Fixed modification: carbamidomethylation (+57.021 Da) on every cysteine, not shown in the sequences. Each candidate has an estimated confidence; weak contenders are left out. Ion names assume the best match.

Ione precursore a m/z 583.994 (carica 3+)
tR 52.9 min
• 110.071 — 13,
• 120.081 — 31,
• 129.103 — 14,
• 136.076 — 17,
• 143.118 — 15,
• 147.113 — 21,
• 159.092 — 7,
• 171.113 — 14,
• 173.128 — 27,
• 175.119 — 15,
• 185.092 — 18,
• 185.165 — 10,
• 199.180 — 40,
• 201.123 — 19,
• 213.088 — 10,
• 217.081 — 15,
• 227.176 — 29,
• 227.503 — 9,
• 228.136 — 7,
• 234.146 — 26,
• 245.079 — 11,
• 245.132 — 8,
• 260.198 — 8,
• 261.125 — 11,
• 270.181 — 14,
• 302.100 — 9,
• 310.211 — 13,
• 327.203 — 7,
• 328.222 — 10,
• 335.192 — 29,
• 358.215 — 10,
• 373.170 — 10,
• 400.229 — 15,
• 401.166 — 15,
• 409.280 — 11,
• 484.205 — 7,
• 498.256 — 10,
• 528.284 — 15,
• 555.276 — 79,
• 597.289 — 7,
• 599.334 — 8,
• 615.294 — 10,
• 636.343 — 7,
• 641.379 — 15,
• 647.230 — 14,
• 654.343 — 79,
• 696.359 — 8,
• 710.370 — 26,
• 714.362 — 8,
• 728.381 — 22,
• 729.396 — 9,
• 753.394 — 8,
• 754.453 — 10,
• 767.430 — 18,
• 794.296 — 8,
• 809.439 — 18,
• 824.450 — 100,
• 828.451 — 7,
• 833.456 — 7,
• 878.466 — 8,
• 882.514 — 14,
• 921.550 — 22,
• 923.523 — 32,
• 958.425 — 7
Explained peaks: y8 = 824.450; y6 = 654.343; y5 = 555.276; a2 = 199.180; y9 = 923.523; b2 = 227.176; y3 = 335.192; internal TV-CO = 173.128; b7-H2O = 710.370; y2 = 234.146; b7 = 728.381; y1 = 147.113; internal TV = 201.123; b8-H2O = 809.439; y7 = 767.430; immonium Y = 136.076; internal DE-CO = 217.081; internal GI-CO = 143.118; internal VGDE = 401.166; internal GI = 171.113; y1-H2O = 129.103; internal VGI = 270.181; b3-H2O = 310.211; b4-H2O = 409.280; internal DE = 245.079; y4 = 498.256; internal TVGD = 373.170; b3 = 328.222; internal GDE = 302.100; b6 = 599.334; y15-H2O^2 = 753.394; y3-H2O^2 = 159.092; internal GIVG = 327.203; y6-H2O = 636.343
Interpretation: ILTVGDEVVGIVGYTSK
ID confidence: near certain, 99%
Monoisotopic mass: 1748.9560 Da; Intensity explained: 70%; Backbone bonds with an ion: 13 of 16; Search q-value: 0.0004; Source protein: 5'-nucleotidase (NT5E, Q05927); Residues: 163-179

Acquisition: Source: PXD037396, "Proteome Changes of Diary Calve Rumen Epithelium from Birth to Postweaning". The sample derives from Bos taurus. Enzyme: trypsin. Fragmentation: HCD; instrument: Q Exactive HF.